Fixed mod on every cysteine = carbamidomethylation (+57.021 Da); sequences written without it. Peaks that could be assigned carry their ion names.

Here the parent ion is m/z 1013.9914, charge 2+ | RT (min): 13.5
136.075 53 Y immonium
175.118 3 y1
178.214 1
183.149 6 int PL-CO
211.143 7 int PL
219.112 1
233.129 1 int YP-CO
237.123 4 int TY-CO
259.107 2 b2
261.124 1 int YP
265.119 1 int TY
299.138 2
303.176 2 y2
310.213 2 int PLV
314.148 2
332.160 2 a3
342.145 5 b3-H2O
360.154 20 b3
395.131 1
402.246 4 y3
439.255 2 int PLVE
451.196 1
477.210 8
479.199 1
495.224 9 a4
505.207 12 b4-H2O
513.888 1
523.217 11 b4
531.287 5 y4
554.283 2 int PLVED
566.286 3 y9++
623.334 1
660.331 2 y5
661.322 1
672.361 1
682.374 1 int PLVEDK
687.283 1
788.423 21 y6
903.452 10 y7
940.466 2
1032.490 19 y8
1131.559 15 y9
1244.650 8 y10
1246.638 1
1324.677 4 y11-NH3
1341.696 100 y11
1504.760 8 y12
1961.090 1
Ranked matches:
1) [Gln->pyro-Glu]-QFTYYPLVEDKEEVQR (confidence 99%)
Modifications: cyclisation to pyroglutamate on the N-terminus; Chemical formula: C93H135N21O30; Bonds covered: 14 of 15

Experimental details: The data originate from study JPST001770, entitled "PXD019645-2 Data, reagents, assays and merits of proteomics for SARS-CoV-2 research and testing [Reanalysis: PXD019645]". Digest: trypsin. The mass spectrometer used for acquisition was Orbitrap Fusion Lumos.